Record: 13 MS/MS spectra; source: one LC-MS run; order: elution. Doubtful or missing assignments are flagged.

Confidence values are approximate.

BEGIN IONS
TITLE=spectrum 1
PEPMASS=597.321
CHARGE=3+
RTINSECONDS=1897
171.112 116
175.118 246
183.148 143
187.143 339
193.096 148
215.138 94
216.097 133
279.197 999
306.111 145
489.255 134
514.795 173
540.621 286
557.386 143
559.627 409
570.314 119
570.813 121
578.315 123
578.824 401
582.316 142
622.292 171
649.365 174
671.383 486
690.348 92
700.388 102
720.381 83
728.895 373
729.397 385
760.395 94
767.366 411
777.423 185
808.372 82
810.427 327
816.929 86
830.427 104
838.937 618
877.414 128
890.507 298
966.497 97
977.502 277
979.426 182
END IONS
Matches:
1) LGYDK(+57.02)QLNEDLRIR: 75%
Annotation:
m/z 171.112: b2
m/z 175.118: y1
m/z 279.197: y4++
m/z 514.795: y8++
m/z 540.621: y12+++
m/z 557.386: y4
m/z 559.627: y13+++
m/z 570.314: y9-NH3++
m/z 570.813: y9-NH3++ iso1
m/z 578.824: y9++
m/z 671.383: y10++
m/z 720.381: y11-NH3++
m/z 728.895: y11++
m/z 729.397: y11++ iso1
m/z 810.427: y12++
m/z 830.427: y13-NH3++
m/z 838.937: y13++

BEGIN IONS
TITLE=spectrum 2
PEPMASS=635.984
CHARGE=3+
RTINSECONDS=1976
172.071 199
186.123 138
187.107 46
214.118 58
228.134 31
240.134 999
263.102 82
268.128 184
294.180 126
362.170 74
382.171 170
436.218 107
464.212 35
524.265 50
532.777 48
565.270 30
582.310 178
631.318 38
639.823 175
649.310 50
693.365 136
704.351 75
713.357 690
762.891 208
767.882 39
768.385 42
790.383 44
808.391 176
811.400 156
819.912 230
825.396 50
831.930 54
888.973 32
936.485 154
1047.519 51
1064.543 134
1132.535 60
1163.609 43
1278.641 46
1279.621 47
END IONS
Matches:
1) D(-18.01)GINVFDVQKDNREFK: 85%
Modified residues: dehydration on D1
Residues whose order the peaks leave open: D1-I3, N12-E14, F15-K16
Annotation:
m/z 186.123: internal-NV-CO
m/z 214.118: internal-NV
m/z 228.134: internal-IN
m/z 240.134: a3
m/z 263.102: internal-FD
m/z 268.128: b3
m/z 294.180: y2
m/z 362.170: internal-VFD
m/z 382.171: b4
m/z 464.212: b5-NH3
m/z 524.265: y8-NH3++
m/z 532.777: y8++
m/z 582.310: y9++
m/z 639.823: y10++
m/z 693.365: y5
m/z 704.351: y11-H2O++
m/z 713.357: y11++
m/z 762.891: y12++
m/z 790.383: y6-H2O
m/z 808.391: y6
m/z 811.400: y13-NH3++
m/z 819.912: y13++
m/z 936.485: y7
m/z 1047.519: y8-NH3
m/z 1064.543: y8
m/z 1163.609: y9
m/z 1278.641: y10

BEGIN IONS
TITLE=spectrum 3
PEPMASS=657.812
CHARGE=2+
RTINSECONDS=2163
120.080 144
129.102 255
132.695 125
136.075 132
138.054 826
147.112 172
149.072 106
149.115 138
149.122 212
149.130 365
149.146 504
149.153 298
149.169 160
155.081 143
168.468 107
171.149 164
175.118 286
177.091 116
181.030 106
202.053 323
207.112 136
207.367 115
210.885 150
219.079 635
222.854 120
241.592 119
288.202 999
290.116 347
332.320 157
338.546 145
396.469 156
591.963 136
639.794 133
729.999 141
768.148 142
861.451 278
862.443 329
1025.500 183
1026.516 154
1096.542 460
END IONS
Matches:
1) AM(+15.99)AYGFTGPN(+0.98)LR: 45%
Annotation:
m/z 120.080: F immonium
m/z 136.075: Y immonium
m/z 155.081: b2-CH4SO
m/z 175.118: y1
m/z 219.079: b2
m/z 288.202: y2
m/z 290.116: b3
m/z 862.443: y8
m/z 1025.500: y9
m/z 1096.542: y10

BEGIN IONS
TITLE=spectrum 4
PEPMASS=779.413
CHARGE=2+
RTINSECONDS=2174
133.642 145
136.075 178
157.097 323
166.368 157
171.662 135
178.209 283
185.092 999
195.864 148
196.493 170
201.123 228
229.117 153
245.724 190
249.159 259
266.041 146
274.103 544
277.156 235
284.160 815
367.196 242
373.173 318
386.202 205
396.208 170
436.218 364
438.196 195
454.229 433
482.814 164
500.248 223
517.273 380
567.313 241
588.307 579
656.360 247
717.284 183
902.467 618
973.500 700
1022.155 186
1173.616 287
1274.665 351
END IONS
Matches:
1) (+26.02)-SAVTSLASQVANQQK: 80%
Annotation:
m/z 157.097: a2
m/z 185.092: b2
m/z 201.123: internal-VT
m/z 284.160: b3
m/z 367.196: b4-H2O
m/z 386.202: y3-NH3
m/z 454.229: b5-H2O
m/z 500.248: y4-NH3
m/z 517.273: y4
m/z 567.313: b6-H2O
m/z 588.307: y5
m/z 656.360: b7
m/z 902.467: y8
m/z 973.500: y9
m/z 1173.616: y11
m/z 1274.665: y12

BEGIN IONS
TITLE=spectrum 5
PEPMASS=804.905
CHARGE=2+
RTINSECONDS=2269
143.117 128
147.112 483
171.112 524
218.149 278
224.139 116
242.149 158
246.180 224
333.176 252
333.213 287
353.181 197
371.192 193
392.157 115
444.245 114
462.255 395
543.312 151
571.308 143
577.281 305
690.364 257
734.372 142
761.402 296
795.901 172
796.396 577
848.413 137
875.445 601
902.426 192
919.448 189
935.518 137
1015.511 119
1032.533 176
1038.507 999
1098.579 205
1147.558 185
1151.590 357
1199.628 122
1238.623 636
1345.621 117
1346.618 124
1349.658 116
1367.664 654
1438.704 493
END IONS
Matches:
1) (+42.01)-KAESLYNALDESVK: 90%
Modified residues: acetylation on the N-terminus
Residues whose order the peaks leave open: none
Annotation:
m/z 143.117: a1
m/z 147.112: y1
m/z 171.112: b1
m/z 224.139: b2-H2O
m/z 242.149: b2
m/z 246.180: y2
m/z 333.213: y3
m/z 353.181: b3-H2O
m/z 371.192: b3
m/z 444.245: y4-H2O
m/z 462.255: y4
m/z 543.312: a5
m/z 571.308: b5
m/z 577.281: y5
m/z 690.364: y6
m/z 734.372: b6
m/z 761.402: y7
m/z 795.901: prec-H2O++
m/z 796.396: prec-NH3++
m/z 848.413: b7
m/z 875.445: y8
m/z 902.426: b8-NH3
m/z 919.448: b8
m/z 1015.511: b9-NH3
m/z 1032.533: b9
m/z 1038.507: y9
m/z 1147.558: b10
m/z 1151.590: y10
m/z 1238.623: y11
m/z 1345.621: b12-H2O
m/z 1346.618: b12-NH3
m/z 1349.658: y12-H2O
m/z 1367.664: y12
m/z 1438.704: y13

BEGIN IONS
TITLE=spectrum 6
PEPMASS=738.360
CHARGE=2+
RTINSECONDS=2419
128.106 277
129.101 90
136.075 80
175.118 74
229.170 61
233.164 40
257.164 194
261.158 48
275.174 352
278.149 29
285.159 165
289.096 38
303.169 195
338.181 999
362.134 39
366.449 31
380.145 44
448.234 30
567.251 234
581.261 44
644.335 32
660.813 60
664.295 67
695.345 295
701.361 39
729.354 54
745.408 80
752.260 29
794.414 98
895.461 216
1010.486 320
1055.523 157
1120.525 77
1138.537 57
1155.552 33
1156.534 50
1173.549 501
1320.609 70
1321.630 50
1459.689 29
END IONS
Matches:
1) (+42.01)-LFYDTVKGGDYR: 75%
Annotation:
m/z 128.106: a1
m/z 136.075: Y immonium
m/z 175.118: y1
m/z 275.174: a2
m/z 285.159: b2-H2O
m/z 303.169: b2
m/z 338.181: y2
m/z 362.134: internal-YDT-H2O
m/z 380.145: internal-YDT
m/z 448.234: y8++
m/z 567.251: y5
m/z 581.261: b4
m/z 660.813: y11++
m/z 664.295: b5-H2O
m/z 695.345: y6
m/z 729.354: prec-H2O++
m/z 794.414: y7
m/z 895.461: y8
m/z 1010.486: y9
m/z 1120.525: b10-H2O
m/z 1138.537: b10
m/z 1156.534: y10-NH3
m/z 1173.549: y10
m/z 1320.609: y11

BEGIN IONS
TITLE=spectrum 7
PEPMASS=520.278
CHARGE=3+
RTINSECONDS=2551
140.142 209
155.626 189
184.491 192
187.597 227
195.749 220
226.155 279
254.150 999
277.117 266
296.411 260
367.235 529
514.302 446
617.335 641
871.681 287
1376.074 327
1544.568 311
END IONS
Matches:
1) (+26.02)-INIFEEAVNNNKK: 40%
Annotation:
m/z 226.155: a2
m/z 254.150: b2
m/z 277.117: internal-FE
m/z 367.235: b3
m/z 514.302: b4
m/z 617.335: y5

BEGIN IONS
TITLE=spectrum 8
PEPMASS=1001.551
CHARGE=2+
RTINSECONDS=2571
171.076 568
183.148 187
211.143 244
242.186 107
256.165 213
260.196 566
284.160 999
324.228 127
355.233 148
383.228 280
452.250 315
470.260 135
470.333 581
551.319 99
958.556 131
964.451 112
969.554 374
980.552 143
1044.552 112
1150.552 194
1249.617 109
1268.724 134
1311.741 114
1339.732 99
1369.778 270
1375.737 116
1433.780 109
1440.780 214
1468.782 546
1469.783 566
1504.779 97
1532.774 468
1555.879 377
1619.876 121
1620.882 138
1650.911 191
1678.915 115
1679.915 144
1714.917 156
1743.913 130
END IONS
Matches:
1) (+26.02)-SGLVSVTM(+15.99)ARPYVEPILK: 40%
Annotation:
m/z 171.076: b2
m/z 183.148: internal-PI-CO
m/z 211.143: internal-PI
m/z 242.186: y2-H2O
m/z 256.165: a3
m/z 260.196: y2
m/z 284.160: b3
m/z 324.228: internal-PIL
m/z 355.233: a4
m/z 383.228: b4
m/z 452.250: b5-H2O
m/z 470.260: b5
m/z 470.333: y4
m/z 551.319: b6-H2O
m/z 958.556: y8
m/z 969.554: prec-CH4SO++
m/z 980.552: b10-CH4SO
m/z 1044.552: b10
m/z 1339.732: b13-CH4SO
m/z 1369.778: y12-CH4SO
m/z 1433.780: y12
m/z 1468.782: b14-CH4SO
m/z 1469.783: b14-CH4SO iso1
m/z 1504.779: a14
m/z 1532.774: b14
m/z 1555.879: y14-CH4SO
m/z 1619.876: y14
m/z 1620.882: y14 iso1
m/z 1678.915: b16-CH4SO
m/z 1679.915: b16-CH4SO iso1

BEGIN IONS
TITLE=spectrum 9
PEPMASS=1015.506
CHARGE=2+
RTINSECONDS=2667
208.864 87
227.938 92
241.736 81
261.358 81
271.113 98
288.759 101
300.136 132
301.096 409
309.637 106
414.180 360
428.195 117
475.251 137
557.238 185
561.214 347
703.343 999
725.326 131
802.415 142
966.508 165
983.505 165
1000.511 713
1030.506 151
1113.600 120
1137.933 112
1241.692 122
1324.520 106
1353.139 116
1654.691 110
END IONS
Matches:
1) (+26.02)-C(+57.02)NLM(+15.99)LDKIPTVPMAQEK: 90%
Modified residues: an acetaldehyde adduct on the N-terminus, carbamidomethylation on C1 and oxidation on M4
Residues whose order the peaks leave open: C1-N2, L5-D6, P9-T10, P12-M13, A14-K17
Annotation:
m/z 300.136: internal-PMA
m/z 301.096: b2
m/z 414.180: b3
m/z 428.195: internal-PMAQ
m/z 475.251: y4
m/z 557.238: internal-PMAQE
m/z 561.214: b4
m/z 703.343: y6
m/z 725.326: b6-CH4SO
m/z 802.415: y7
m/z 966.508: b8-CH4SO
m/z 983.505: prec-CH4SO++
m/z 1000.511: y9
m/z 1030.506: b8
m/z 1113.600: y10
m/z 1241.692: y11

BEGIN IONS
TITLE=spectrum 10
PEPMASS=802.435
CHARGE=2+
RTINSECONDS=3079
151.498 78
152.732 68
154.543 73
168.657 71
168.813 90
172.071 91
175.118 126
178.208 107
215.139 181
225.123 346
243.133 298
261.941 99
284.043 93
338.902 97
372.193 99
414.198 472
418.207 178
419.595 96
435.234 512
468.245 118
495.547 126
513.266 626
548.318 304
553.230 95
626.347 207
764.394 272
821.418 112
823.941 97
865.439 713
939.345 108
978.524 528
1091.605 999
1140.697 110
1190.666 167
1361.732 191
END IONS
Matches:
1) (+42.01)-VTGNVLLTSEIPYR: 90%
Modified residues: acetylation on the N-terminus
Residues whose order the peaks leave open: V1-T2, G3-N4, S9-E10, P12-Y13
Annotation:
m/z 172.071: internal-GN
m/z 175.118: y1
m/z 215.139: a2
m/z 225.123: b2-H2O
m/z 243.133: b2
m/z 414.198: b4
m/z 418.207: y3-NH3
m/z 435.234: y3
m/z 513.266: b5
m/z 548.318: y4
m/z 626.347: b6
m/z 764.394: y6
m/z 865.439: y7
m/z 978.524: y8
m/z 1091.605: y9
m/z 1190.666: y10
m/z 1361.732: y12

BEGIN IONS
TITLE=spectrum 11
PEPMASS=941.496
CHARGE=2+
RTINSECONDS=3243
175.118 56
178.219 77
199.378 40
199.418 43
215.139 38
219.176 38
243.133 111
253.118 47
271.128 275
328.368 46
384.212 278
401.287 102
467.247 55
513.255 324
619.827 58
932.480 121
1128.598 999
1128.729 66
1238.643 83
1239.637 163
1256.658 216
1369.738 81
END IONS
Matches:
1) (+42.01)-IDLEIQPVSNSQDLLR: 85%
Modified residues: acetylation on the N-terminus
Residues whose order the peaks leave open: I1-D2, P7-V8, S9-D13
Annotation:
m/z 175.118: y1
m/z 243.133: a2
m/z 253.118: b2-H2O
m/z 271.128: b2
m/z 384.212: b3
m/z 401.287: y3
m/z 513.255: b4
m/z 619.827: y11-H2O++
m/z 932.480: y8
m/z 1128.598: y10
m/z 1239.637: y11-NH3
m/z 1256.658: y11
m/z 1369.738: y12

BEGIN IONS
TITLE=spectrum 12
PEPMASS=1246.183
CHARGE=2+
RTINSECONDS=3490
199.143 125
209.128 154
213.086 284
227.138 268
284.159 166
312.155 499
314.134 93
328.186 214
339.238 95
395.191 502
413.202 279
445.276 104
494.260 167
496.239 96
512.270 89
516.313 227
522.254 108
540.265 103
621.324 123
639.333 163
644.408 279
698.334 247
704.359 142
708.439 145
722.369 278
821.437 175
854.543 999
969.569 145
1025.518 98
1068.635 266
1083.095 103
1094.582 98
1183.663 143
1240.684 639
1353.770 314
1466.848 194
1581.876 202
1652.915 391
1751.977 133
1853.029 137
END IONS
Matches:
1) (+42.01)-LATPDVTVADLIGDVDPIKAANLK: 50%
Annotation:
m/z 199.143: a2
m/z 209.128: b2-H2O
m/z 213.086: internal-PD
m/z 227.138: b2
m/z 312.155: internal-PDV
m/z 314.134: internal-TPD
m/z 328.186: b3
m/z 339.238: internal-PIK
m/z 413.202: internal-TPDV
m/z 445.276: y4
m/z 512.270: a5
m/z 516.313: y5
m/z 522.254: b5-H2O
m/z 540.265: b5
m/z 621.324: b6-H2O
m/z 639.333: b6
m/z 644.408: y6
m/z 722.369: b7-H2O
m/z 821.437: b8-H2O
m/z 854.543: y8
m/z 969.569: y9
m/z 1025.518: b10
m/z 1068.635: y10
m/z 1183.663: y11
m/z 1240.684: y12
m/z 1353.770: y13
m/z 1466.848: y14
m/z 1581.876: y15
m/z 1652.915: y16
m/z 1751.977: y17
m/z 1853.029: y18

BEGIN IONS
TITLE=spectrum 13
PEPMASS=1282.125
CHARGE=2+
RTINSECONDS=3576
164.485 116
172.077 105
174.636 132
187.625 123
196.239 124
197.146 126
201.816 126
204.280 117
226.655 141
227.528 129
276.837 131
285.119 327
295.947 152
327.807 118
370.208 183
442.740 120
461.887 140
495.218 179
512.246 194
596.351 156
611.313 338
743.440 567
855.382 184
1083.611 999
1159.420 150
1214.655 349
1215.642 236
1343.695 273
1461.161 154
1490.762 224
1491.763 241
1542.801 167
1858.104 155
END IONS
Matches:
1) (+26.02)-SGNLNVDEFAFEMPSGVPASLLSR: 40%
Annotation:
m/z 285.119: b3
m/z 495.218: b5-NH3
m/z 512.246: b5
m/z 611.313: b6
m/z 743.440: y7
m/z 855.382: b8
m/z 1083.611: y11
m/z 1214.655: y12
m/z 1343.695: y13
m/z 1490.762: y14
m/z 1491.763: y14 iso1

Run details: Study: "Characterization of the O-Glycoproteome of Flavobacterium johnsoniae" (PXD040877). Derived from Flavobacterium johnsoniae UW101. Sample conditions: strain: UW101; extract: SDS-PAGE gel bands, trypsin digest. Cleavage enzyme: trypsin. Mass spectrometer: Orbitrap Fusion Lumos.